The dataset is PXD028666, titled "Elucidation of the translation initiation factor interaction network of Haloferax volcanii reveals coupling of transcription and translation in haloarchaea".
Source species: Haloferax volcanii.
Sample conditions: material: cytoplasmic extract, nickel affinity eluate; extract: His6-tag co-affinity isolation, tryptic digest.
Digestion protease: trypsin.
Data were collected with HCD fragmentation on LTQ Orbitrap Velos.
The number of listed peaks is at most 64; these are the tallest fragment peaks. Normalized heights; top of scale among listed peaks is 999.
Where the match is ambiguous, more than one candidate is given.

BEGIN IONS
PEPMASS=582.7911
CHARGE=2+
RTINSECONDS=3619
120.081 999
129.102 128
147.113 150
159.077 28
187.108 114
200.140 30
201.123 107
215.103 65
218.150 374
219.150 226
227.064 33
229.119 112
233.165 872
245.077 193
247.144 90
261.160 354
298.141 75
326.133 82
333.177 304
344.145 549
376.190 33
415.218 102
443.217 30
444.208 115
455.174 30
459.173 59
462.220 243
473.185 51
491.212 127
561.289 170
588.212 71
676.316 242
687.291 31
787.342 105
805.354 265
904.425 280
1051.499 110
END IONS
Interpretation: IFVEDVEDAK (very strong)
Modified residues: none | Formula: C52H81N11O19 | Precursor mass error: -2.9 ppm | From protein: Thermosome subunit 1 (cct1, O30561) | Position in protein: 359-368 | Taxon: Haloferax volcanii | Observed mass: 1163.568 Da | Order not fixed by the main ion series: none
Ion assignments:
ion	m/z
y1	147.11
y2	218.15
y3	333.18
y4	462.22
y5	561.29
y6	676.32
y7	805.35
y8	904.43
y9	1051.50
b2	261.16
y1-H2O	129.10
y2-H2O	200.14
y2-NH3	201.12
y4-H2O	444.21
y7-H2O	787.34
a2	233.17
DV-CO internal	187.11
DV internal	215.10
FV-CO internal	219.15
ED-H2O internal	227.06
VE internal	229.12
ED internal	245.08
FV internal	247.14
VED-H2O internal	326.13
VED internal	344.15
FVE internal	376.19
VEDV internal	443.22
DVED internal	459.17
EDVE internal	473.19
FVED internal	491.21
F immonium	120.08